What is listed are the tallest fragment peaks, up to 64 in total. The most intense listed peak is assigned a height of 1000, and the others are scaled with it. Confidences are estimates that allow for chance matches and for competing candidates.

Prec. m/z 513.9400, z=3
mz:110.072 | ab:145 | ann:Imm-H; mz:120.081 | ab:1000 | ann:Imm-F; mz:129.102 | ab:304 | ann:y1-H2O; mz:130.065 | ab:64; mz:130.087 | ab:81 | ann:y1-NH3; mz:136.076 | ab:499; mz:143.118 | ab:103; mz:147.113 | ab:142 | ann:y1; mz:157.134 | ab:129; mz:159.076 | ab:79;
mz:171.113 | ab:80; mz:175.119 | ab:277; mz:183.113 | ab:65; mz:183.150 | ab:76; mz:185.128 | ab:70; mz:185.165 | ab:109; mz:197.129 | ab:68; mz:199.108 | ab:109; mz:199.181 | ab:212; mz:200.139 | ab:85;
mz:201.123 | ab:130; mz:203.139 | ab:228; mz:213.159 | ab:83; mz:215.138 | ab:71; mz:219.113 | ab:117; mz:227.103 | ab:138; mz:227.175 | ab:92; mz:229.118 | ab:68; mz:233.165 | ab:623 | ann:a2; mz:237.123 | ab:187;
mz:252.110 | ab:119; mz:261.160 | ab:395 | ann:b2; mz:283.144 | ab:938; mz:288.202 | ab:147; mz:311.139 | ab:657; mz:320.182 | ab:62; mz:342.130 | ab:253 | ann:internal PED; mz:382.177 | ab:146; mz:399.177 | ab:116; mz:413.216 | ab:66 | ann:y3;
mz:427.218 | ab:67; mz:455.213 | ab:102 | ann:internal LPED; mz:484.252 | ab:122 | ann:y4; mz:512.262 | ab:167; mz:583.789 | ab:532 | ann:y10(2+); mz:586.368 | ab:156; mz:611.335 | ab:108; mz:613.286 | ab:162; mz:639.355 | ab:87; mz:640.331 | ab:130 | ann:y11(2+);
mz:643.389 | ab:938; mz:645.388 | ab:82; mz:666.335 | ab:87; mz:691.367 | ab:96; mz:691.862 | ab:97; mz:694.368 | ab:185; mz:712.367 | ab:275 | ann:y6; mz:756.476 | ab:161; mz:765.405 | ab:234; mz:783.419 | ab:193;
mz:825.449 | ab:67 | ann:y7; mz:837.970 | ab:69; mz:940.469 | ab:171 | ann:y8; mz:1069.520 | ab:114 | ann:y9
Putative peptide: FLLPEDIVEAHEK (secure)
Theoretical neutral mass: 1538.7981 Da
Error: +0.1 ppm
Bonds covered: 9 of 12
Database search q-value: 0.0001
Precursor neutral mass: 1538.798 Da
Order not shown by the fragments: F1-L2, V8-E9, H11-E12

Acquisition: The protein sample was treated with trypsin for digestion.